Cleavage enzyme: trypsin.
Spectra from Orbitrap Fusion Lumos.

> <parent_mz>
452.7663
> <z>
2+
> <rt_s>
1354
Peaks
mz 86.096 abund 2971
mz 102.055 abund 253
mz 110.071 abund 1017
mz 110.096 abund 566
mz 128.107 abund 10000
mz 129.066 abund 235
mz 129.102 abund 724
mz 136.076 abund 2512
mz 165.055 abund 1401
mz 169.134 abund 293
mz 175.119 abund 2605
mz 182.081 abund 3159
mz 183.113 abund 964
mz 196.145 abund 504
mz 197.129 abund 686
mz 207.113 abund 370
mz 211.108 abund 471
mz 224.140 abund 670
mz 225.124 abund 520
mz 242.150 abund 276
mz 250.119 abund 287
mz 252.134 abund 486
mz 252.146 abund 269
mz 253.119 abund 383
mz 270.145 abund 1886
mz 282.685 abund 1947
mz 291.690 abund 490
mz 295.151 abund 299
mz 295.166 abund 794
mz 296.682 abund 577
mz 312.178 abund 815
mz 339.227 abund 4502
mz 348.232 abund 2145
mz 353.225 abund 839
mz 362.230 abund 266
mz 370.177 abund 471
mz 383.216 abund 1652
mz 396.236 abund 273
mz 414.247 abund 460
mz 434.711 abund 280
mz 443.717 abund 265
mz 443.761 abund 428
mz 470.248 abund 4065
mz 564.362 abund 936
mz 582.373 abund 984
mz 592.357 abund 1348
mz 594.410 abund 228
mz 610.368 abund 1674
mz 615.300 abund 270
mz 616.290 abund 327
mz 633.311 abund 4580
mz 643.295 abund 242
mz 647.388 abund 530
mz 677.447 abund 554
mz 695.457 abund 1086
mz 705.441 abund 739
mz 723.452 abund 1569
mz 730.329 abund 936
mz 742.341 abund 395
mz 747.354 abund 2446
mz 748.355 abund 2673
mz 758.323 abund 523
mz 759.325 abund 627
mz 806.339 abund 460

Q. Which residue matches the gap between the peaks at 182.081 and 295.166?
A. The gap amounts to 113.085; the matching residue is leucine or isoleucine (L/I) at residue mass 113.084.

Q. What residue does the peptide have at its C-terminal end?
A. Y, tyrosine.

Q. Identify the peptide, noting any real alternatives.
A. {"EKRPVLY": "90%"}

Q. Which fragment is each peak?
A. y1 = 182.081; y2 = 295.166; y5 = 647.388; b3 = 414.247; b5 = 610.368; b6 = 723.452; b6^2 = 362.230; b3-H2O = 396.236; b5-H2O = 592.357; b5-H2O^2 = 296.682; b6-H2O = 705.441; b6-H2O^2 = 353.225; a1 = 102.055; a5 = 582.373; a6 = 695.457; parent-H2O^2 = 443.761; imm. L/I = 86.096; imm. Y = 136.076

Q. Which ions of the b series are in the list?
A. b3, b5 and b6.

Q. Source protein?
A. Peptidase (CTM50_07805, A0A246EVP6), residues 290 to 296; number of other genes with the same peptide: 12.

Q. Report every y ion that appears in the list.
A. y1, y2 and y5.

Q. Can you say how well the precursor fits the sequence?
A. Referenced to the computed m/z of 452.7662, the error is +0.3 ppm.